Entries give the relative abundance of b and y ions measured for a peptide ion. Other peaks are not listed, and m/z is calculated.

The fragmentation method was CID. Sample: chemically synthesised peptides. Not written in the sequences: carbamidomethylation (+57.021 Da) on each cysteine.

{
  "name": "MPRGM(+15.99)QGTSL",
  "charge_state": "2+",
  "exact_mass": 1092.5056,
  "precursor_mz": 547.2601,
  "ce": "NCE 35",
  "MZ": [219.13,320.18,359.16,377.20,385.20,387.67,438.20,442.22,481.71,505.26,589.26,709.32,717.32,774.34,865.42,875.39,962.47],
  "RelativeIntensity": [53,4,15,4,18,4,29,10,100,13,26,13,40,28,7,91,19],
  "ion": ["y2","y3","b6²⁺","y4","b3","b7²⁺","b8²⁺","b4","b9²⁺","y5","b5","y7","b6","b7","y8","b8","y9"]
}

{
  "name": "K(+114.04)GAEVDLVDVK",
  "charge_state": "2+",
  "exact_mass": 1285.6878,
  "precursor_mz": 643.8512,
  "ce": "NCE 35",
  "MZ": [246.18,287.18,300.17,344.70,361.21,371.20,394.23,414.22,458.75,460.28,463.75,494.27,500.25,521.26,522.78,570.80,573.36,599.31,688.39,714.34,787.46,827.43,916.50,926.49,987.54,1041.52,1044.56,1140.59],
  "RelativeIntensity": [57,3,14,4,32,37,1,6,4,21,20,13,29,19,42,11,54,34,53,45,52,22,57,57,69,100,37,37],
  "ion": ["y2","y5²⁺","b2","y6²⁺","y3","b3","y7²⁺","b7²⁺","y8²⁺","y4","b8²⁺","y9²⁺","b4","b9²⁺","y10²⁺","b10²⁺","y5","b5","y6","b6","y7","b7","y8","b8","y9","b9","y10","b10"]
}

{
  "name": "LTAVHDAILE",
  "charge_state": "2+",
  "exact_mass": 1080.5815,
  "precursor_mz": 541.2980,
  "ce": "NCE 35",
  "MZ": [215.14,261.14,286.18,319.17,374.23,385.24,411.23,434.23,445.27,467.77,484.76,522.30,560.29,637.33,697.35,708.37,796.42,821.45,867.46,934.54],
  "RelativeIntensity": [10,53,2,1,5,1,11,1,3,40,2,5,2,2,3,9,5,100,32,76],
  "ion": ["b2","y2","b3","b6²⁺","y3","b4","b8²⁺","y8²⁺","y4","b9²⁺","y9²⁺","b5","y5","b6","y6","b7","y7","b8","y8","b9"]
}

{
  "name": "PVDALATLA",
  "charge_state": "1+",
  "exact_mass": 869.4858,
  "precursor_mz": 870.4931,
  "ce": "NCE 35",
  "MZ": [312.16,383.19,496.28,567.31,668.36,674.37,781.45],
  "RelativeIntensity": [8,6,14,50,47,6,100],
  "ion": ["b3","b4","b5","b6","b7","y7","b8"]
}

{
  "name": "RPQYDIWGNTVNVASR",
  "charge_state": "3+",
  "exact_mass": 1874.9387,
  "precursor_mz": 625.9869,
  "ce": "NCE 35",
  "MZ": [254.16,262.15,273.65,323.19,333.19,373.71,382.22,387.20,430.73,432.26,459.24,480.24,508.75,545.28,546.30,552.28,565.77,608.83,616.30,645.37,660.31,666.34,722.85,746.42,747.87,772.39,773.39,807.90,811.90,851.42,860.46,917.48,959.47,1016.49,1103.56,1130.54,1231.59],
  "RelativeIntensity": [3,14,2,2,24,5,2,4,7,14,10,43,41,8,95,24,23,22,100,54,10,65,20,14,4,51,71,63,2,12,11,14,32,15,2,11,2],
  "ion": ["b2","y2","y5²⁺","y6²⁺","y3","y7²⁺","b3","b6²⁺","y8²⁺","y4","y9²⁺","b7²⁺","b8²⁺","b4","y5","y10²⁺","b9²⁺","y11²⁺","b10²⁺","y6","b5","y12²⁺","b12²⁺","y7","y13²⁺","b13²⁺","b6","b14²⁺","y14²⁺","b15²⁺","y8","y9","b7","b8","y10","b9","b10"]
}

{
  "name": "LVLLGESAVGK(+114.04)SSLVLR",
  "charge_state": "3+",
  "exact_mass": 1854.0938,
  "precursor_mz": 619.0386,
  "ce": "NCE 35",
  "MZ": [213.16,288.20,326.24,387.27,439.33,458.78,487.29,496.35,500.36,536.83,572.35,587.39,591.35,674.42,678.38,680.38,708.89,712.42,734.92,765.44,783.46,784.46,821.98,871.51,882.53,973.58],
  "RelativeIntensity": [13,2,11,5,8,2,11,2,5,4,4,5,4,7,2,7,51,2,2,48,2,2,100,6,4,2],
  "ion": ["b2","y2","b3","y3","b4","y7²⁺","y8²⁺","b5","y4","y9²⁺","y10²⁺","y5","b11²⁺","y6","b13²⁺","y12²⁺","y13²⁺","b7","b14²⁺","y14²⁺","b8","b15²⁺","y15²⁺","y16²⁺","b9","y8"]
}

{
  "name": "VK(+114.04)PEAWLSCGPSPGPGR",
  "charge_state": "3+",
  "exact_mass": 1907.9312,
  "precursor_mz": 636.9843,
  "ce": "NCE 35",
  "MZ": [232.14,242.14,284.66,285.65,329.19,334.18,342.21,362.69,386.21,413.22,439.27,442.71,469.76,483.27,486.22,513.27,542.76,568.31,570.30,593.29,621.80,667.35,670.33,671.32,713.84,724.37,735.84,762.37,784.37,790.88,825.43,839.41,867.92,884.40,905.44,938.51,971.44,1025.54,1084.52,1185.57,1242.59,1426.68],
  "RelativeIntensity": [2,17,1,1,11,17,18,9,12,8,1,29,24,100,32,26,22,12,12,40,48,58,6,6,75,54,6,9,52,6,28,5,8,20,1,17,18,8,1,7,5,5],
  "ion": ["y2","y5²⁺","b4²⁺","y6²⁺","y3","y7²⁺","b2","y8²⁺","y4","b6²⁺","b3","y9²⁺","b7²⁺","y5","y10²⁺","b8²⁺","y11²⁺","b4","y6","b9²⁺","b10²⁺","y7","b11²⁺","y13²⁺","b12²⁺","y8","y14²⁺","b13²⁺","y15²⁺","b14²⁺","b6","b15²⁺","b16²⁺","y9","y16²⁺","b7","y10","b8","y11","b9","b10","b12"]
}

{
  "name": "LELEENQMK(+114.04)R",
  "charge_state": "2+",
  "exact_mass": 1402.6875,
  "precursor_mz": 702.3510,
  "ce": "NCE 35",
  "MZ": [243.13,356.22,417.26,460.22,485.26,524.75,548.30,581.29,614.30,615.30,645.81,676.36,728.35,790.40,856.40,919.44,987.45,1048.48,1161.57,1229.58],
  "RelativeIntensity": [23,8,18,4,8,7,27,100,9,2,52,22,4,41,6,41,6,27,13,12],
  "ion": ["b2","b3","y2","y6²⁺","b4","y7²⁺","y3","y8²⁺","b5","b9²⁺","y9²⁺","y4","b6","y5","b7","y6","b8","y7","y8","b9"]
}